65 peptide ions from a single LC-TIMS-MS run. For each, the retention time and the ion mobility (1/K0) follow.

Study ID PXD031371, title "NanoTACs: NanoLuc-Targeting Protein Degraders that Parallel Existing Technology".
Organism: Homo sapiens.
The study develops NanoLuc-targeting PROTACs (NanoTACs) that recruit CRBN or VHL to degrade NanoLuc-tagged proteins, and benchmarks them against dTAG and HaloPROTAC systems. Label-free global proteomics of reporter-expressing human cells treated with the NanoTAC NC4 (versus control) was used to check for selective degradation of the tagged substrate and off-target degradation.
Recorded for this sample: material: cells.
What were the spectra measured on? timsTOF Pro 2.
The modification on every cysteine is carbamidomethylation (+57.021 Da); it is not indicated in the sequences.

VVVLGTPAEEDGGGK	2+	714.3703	54.5	0.961
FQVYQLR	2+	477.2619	63.1	0.813
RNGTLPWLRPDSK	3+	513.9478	53.2	0.789
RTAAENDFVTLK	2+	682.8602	50.5	0.951
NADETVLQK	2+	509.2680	36.0	0.816
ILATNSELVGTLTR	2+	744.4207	79.6	1.002
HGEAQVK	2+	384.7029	6.3	0.742
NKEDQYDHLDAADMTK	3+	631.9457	48.3	0.855
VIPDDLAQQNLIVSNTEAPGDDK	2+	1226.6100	87.7	1.236
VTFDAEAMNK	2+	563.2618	53.3	0.844
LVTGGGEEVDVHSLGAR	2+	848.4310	59.2	1.104
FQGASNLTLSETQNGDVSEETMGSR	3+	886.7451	75.6	0.953
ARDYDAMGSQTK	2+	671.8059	14.3	0.917
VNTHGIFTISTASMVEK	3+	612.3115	78.4	0.849
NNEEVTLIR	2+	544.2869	51.4	0.843
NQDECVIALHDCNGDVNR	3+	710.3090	54.3	0.860
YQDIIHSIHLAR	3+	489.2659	67.0	0.795
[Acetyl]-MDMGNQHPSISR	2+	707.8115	56.5	0.964
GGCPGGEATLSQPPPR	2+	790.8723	44.7	0.999
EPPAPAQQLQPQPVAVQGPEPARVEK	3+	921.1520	67.7	0.980
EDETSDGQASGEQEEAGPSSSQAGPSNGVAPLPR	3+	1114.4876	63.1	1.035
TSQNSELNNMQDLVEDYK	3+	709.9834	89.8	0.856
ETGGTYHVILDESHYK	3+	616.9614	56.4	0.855
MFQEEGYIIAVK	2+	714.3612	85.0	1.009
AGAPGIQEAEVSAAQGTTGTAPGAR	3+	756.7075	65.3	0.983
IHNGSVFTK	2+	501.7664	14.5	0.815
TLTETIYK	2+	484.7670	49.4	0.804
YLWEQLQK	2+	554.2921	74.8	0.872
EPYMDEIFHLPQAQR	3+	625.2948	92.7	0.834
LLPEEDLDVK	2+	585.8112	68.7	0.876
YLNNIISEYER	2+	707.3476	81.1	0.969
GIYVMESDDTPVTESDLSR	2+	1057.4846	84.3	1.187
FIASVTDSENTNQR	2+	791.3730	50.2	0.990
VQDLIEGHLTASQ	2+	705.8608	66.0	0.958
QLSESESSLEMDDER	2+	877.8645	57.1	1.035
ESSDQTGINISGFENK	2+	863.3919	70.1	1.031
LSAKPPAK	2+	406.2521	11.7	0.815
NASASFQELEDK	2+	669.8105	56.0	0.920
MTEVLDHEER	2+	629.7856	38.8	0.930
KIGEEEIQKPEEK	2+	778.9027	35.2	0.976
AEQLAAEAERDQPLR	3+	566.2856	52.8	0.805
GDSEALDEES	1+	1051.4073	40.9	1.406
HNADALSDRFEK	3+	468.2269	38.3	0.778
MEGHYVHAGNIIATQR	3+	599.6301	46.4	0.829
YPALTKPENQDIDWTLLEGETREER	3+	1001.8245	90.0	1.143
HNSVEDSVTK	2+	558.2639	12.6	0.828
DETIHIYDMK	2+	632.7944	62.6	0.925
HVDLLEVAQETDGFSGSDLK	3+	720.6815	92.9	0.971
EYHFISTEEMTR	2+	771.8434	62.6	0.999
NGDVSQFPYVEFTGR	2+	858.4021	90.4	1.042
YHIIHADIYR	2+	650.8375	49.7	0.951
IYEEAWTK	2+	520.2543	52.0	0.826
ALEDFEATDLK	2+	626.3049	72.0	0.912
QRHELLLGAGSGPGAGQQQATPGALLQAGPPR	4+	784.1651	79.7	1.051
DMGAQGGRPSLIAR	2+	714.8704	48.2	1.001
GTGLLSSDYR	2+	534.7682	52.9	0.848
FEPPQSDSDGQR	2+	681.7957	38.7	0.919
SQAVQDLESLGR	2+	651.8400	67.1	0.911
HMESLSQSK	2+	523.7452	11.7	0.820
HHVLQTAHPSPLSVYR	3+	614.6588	50.0	0.866
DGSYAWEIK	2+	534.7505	68.5	0.835
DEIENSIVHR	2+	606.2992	47.6	0.891
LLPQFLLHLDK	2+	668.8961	93.5	0.984
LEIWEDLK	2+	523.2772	85.5	0.840
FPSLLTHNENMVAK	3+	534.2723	69.7	0.781